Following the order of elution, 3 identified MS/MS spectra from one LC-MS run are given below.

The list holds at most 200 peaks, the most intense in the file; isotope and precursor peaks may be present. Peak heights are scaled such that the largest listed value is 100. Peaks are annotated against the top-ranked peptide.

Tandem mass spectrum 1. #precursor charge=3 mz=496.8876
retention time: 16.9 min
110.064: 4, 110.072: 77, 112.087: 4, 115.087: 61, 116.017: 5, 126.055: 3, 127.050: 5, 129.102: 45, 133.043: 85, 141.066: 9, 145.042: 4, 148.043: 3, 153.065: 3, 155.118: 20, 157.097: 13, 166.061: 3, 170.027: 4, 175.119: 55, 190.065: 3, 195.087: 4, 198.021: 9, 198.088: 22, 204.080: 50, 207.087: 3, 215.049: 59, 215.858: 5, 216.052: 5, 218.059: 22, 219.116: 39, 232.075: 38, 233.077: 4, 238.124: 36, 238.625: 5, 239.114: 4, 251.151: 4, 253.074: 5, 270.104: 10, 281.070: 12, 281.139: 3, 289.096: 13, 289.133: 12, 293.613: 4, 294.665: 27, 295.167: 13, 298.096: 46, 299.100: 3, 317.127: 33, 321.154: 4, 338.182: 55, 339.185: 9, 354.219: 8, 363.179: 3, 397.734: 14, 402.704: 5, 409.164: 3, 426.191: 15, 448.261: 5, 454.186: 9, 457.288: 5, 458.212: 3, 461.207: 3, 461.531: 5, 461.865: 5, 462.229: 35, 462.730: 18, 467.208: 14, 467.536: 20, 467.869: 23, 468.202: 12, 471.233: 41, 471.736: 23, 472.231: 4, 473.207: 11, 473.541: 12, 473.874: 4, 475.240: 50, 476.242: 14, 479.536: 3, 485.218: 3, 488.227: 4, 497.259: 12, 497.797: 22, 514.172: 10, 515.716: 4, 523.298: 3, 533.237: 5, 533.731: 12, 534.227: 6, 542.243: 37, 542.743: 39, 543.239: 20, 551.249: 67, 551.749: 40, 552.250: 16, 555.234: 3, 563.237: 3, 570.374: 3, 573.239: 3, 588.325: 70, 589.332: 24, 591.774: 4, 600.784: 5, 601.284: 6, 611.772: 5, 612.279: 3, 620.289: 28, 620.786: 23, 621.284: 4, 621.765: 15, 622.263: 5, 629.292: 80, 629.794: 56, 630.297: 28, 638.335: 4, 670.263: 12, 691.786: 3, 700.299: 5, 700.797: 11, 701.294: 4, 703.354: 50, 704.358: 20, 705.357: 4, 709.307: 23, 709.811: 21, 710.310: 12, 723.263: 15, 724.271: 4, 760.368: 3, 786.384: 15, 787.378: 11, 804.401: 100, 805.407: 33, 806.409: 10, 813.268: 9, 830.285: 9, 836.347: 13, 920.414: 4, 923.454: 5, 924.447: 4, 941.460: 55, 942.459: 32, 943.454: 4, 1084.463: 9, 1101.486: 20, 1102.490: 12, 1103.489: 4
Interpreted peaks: y1 = 175.119, y2 = 338.182, y3 = 475.240, y3^2+ = 238.124, y4 = 588.325, y4^2+ = 294.665, y5 = 703.354, y6 = 804.401, y6^2+ = 402.704, y7 = 941.460, y7^2+ = 471.233, y8 = 1101.486, y8^2+ = 551.249, y9^2+ = 600.784, y10^2+ = 629.292, y11^2+ = 709.307, y11^3+ = 473.207, b2 = 232.075, b3 = 289.096, y2-NH3 = 321.154, y3-NH3 = 458.212, y6-H2O = 786.384, y6-NH3 = 787.378, y7-H2O = 923.454, y7-H2O^2+ = 462.229, y8-NH3 = 1084.463, y8-H2O^2+ = 542.243, y9-H2O^2+ = 591.774, y10-H2O^2+ = 620.289, y11-H2O^2+ = 700.299, y11-NH3^2+ = 700.797, a2 = 204.080, int GV-CO = 129.102, int GV = 157.097, int C[Carbamidomethyl]G-CO = 190.065, int C[Carbamidomethyl]G = 218.059, int HT = 239.114, int LH = 251.151, int C[Carbamidomethyl]H-CO = 270.104, int C[Carbamidomethyl]H = 298.096, int C[Carbamidomethyl]GV = 317.127, int GVC[Carbamidomethyl]H = 454.186, int C[Carbamidomethyl]HTD = 514.172, imm. H = 110.072, imm. R-NH3 = 112.087, imm. C(cam) = 133.043, b2 isotope = 233.077, y3^2+ isotope = 238.625, y4^2+ isotope = 295.167, int C[Carbamidomethyl]H isotope = 299.100, y2 isotope = 339.185, y7-H2O^2+ isotope = 462.730, y7^2+ isotope = 471.736, y11^3+ isotope = 473.541, y11^3+ 2nd isotope = 473.874, y3 isotope = 476.242, y8-H2O^2+ isotope = 542.743, y8^2+ isotope = 551.749, y8^2+ 2nd isotope = 552.250, y4 isotope = 589.332, y9^2+ isotope = 601.284, y10-H2O^2+ isotope = 620.786, y10-H2O^2+ 2nd isotope = 621.284, y10^2+ isotope = 629.794, y10^2+ 2nd isotope = 630.297, y11-NH3^2+ isotope = 701.294, y5 isotope = 704.358, y5 2nd isotope = 705.357, y11^2+ isotope = 709.811, y11^2+ 2nd isotope = 710.310, y6 isotope = 805.407, y6 2nd isotope = 806.409, y7 isotope = 942.459, y8 isotope = 1102.490, y8 2nd isotope = 1103.489
Call: AC[Carbamidomethyl]GVC[Carbamidomethyl]HTDLHYR [high, 99%]
Modified residues: carbamidomethylation on C2 and carbamidomethylation on C5
Calculated monoisotopic mass: 1487.6398 Da
Organism: Frankia alni

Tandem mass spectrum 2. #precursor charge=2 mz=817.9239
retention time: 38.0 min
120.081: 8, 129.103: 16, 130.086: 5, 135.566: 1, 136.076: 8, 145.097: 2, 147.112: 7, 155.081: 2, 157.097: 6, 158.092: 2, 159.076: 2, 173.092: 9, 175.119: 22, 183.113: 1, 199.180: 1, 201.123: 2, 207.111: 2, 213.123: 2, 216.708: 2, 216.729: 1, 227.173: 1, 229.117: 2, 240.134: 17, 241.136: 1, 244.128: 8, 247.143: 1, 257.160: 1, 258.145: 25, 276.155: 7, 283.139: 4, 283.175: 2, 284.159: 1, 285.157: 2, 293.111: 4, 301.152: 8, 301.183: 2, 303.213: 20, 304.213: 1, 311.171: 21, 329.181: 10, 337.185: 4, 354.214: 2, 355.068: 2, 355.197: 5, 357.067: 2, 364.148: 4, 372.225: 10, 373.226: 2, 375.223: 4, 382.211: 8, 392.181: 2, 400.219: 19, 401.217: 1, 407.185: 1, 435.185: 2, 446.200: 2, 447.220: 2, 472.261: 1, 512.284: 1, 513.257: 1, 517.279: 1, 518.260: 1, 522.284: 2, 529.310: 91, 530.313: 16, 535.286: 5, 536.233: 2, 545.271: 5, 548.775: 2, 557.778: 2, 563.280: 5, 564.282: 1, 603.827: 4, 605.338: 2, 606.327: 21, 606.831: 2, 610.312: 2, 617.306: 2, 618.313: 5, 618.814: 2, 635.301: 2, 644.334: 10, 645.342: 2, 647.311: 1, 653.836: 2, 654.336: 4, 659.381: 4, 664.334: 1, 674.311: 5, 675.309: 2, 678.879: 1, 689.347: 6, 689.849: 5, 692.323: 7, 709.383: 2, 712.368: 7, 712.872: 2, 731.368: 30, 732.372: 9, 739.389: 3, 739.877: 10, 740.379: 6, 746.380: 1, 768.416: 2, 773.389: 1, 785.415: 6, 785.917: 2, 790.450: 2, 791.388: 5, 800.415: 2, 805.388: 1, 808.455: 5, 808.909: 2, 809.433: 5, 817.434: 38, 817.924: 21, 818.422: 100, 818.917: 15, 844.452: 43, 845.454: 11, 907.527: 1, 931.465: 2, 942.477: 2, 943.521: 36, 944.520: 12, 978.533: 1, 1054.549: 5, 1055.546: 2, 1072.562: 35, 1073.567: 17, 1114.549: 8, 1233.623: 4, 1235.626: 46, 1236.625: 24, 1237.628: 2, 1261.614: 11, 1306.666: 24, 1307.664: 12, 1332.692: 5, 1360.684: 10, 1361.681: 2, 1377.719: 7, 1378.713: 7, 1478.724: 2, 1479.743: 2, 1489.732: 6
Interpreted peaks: y1 = 175.119, y2 = 303.213, y4 = 529.310, y5 = 644.334, y6 = 731.368, y7 = 844.452, y8 = 943.521, y8^2+ = 472.261, y9 = 1072.562, y10 = 1235.626, y10^2+ = 618.313, y11 = 1306.666, y11^2+ = 653.836, y12^2+ = 689.347, y13^2+ = 739.877, b2 = 157.097, b3 = 258.145, b4 = 329.181, b5 = 400.219, b6 = 563.280, b7 = 692.323, b8 = 791.388, y1-NH3 = 158.092, y4-NH3 = 512.284, y9-H2O = 1054.549, y12-NH3 = 1360.684, b3-H2O = 240.134, b4-H2O = 311.171, b5-H2O = 382.211, b6-H2O = 545.271, b7-H2O = 674.311, b8-H2O = 773.389, a2 = 129.103, a5 = 372.225, a6 = 535.286, a7 = 664.334, precursor-H2O^2+ = 808.909, precursor^2+ = 817.924, int TA-CO = 145.097, int TA-H2O = 155.081, int TA = 173.092, int VT-H2O = 183.113, int VT = 201.123, int EV = 229.117, int TAA = 244.128, int YE = 293.111, int PEK-H2O = 337.185, int PEK = 355.197, int AYE = 364.148, int YEV = 392.181, int AAYE = 435.185, imm. Y = 136.076, b3-H2O isotope = 241.136, y2 isotope = 304.213, a5 isotope = 373.226, y4 isotope = 530.313, b6 isotope = 564.282, y10^2+ isotope = 618.814, y5 isotope = 645.342, b7-H2O isotope = 675.309, y12^2+ isotope = 689.849, y6 isotope = 732.372, y13^2+ isotope = 740.379, y7 isotope = 845.454, y8 isotope = 944.520, y9-H2O isotope = 1055.546, y9 isotope = 1073.567, y10 isotope = 1236.625, y10 2nd isotope = 1237.628, y11 isotope = 1307.664, y12-NH3 isotope = 1361.681
Call: GVTAAYEVLSDPEKR [high, 99%]
Modified residues: none
Calculated monoisotopic mass: 1633.8312 Da
Organism: Frankia alni
Probably co-isolated: SAVGDGREGITAFVEK [z=2] - y1 = 147.112, b2 = 159.076, y2 = 276.155, y3 = 375.223, b12 = 1114.549, b13 = 1261.614, b15 = 1489.732

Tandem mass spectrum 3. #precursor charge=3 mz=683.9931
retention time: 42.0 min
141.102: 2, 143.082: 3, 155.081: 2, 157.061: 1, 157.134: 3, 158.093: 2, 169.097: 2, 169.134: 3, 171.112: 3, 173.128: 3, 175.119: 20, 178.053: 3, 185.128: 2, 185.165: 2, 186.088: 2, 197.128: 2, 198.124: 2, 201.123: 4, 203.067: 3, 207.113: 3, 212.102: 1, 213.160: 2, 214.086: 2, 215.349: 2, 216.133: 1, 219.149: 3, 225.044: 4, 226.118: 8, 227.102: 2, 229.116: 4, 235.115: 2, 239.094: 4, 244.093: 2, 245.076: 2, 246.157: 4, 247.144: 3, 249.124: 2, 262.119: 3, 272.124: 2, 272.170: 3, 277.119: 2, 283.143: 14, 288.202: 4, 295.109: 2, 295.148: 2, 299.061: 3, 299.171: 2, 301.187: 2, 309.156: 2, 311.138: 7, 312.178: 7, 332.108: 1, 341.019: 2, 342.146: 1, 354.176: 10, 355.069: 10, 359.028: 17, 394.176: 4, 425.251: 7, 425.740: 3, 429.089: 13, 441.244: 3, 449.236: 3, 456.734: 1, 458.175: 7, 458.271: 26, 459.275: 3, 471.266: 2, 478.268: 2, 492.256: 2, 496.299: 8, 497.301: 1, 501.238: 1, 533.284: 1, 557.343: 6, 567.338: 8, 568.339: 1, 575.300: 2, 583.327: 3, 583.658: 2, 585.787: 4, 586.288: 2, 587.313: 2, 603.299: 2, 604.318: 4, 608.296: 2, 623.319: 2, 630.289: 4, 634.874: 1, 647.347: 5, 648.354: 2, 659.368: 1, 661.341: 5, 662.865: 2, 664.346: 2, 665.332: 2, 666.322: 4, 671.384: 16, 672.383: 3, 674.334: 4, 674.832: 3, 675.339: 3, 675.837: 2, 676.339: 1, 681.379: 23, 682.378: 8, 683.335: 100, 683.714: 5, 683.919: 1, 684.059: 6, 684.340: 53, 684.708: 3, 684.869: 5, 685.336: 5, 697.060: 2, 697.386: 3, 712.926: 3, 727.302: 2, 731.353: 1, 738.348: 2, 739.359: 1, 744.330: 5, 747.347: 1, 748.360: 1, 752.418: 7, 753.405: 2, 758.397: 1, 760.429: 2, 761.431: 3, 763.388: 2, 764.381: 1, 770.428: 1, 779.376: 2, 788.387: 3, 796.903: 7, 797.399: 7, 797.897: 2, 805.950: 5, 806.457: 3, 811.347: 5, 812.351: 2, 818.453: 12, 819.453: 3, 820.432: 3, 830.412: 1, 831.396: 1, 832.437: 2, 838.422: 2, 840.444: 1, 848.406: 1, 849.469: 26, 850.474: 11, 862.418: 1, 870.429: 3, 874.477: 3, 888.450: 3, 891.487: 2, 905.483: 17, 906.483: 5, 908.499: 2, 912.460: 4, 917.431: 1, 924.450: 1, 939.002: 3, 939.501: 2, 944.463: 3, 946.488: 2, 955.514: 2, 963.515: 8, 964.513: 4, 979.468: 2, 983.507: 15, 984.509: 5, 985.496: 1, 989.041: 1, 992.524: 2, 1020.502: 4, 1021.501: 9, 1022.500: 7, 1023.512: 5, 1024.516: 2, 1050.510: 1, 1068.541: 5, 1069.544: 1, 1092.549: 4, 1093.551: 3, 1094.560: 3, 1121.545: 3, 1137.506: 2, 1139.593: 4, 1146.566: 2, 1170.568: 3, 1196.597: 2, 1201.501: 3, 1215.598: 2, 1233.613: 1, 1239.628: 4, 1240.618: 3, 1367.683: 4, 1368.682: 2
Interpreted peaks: y1 = 175.119, y2 = 312.178, y4 = 496.299, y5 = 567.338, y6 = 681.379, y7 = 752.418, y8 = 849.469, y9 = 963.515, y10 = 1092.549, y11 = 1239.628, y12 = 1367.683, y14^2+ = 796.903, b2 = 311.138, b3 = 458.175, b6 = 811.347, b9 = 1201.501, y1-NH3 = 158.093, y2-NH3 = 295.148, y8-NH3 = 832.437, y9-NH3 = 946.488, y14-NH3^2+ = 788.387, b3-CH4SO = 394.176, b6-CH4SO = 747.347, b9-CH4SO = 1137.506, a2 = 283.143, int PQQ = 354.176, int PQQFE = 630.289, int PQQFEN = 744.330, y4 isotope = 497.301, y5 isotope = 568.339, y6 isotope = 682.378, y14^2+ isotope = 797.399, y14^2+ 2nd isotope = 797.897, b6 isotope = 812.351, y8 isotope = 850.474, y9 isotope = 964.513, y10 isotope = 1093.551, y10 2nd isotope = 1094.560, y12 isotope = 1368.682
Call: YFM[Oxidation]PQQFENPANAAIHR [high, 99%]
Modified residues: oxidation on M3
Calculated monoisotopic mass: 2048.9527 Da
Organism: Frankia alni
Probably co-isolated: LGQPHAGPPGAYSFNVPSVR [z=3] - b2 = 171.112, b3 = 299.171, y4 = 458.271, b5 = 533.284, y5 = 557.343, b6 = 604.318, b7 = 661.341, y6 = 671.384, b8 = 758.397, y7 = 818.453, y8 = 905.483, b11 = 983.507, y10 = 1139.593, b12 = 1146.566

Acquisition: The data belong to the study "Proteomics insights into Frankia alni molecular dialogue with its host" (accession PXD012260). The sample under study is from Frankia alni ACN14a. Sample details: strain: ACN14a. For digestion, trypsin was used. The mass spectrometer was Q Exactive.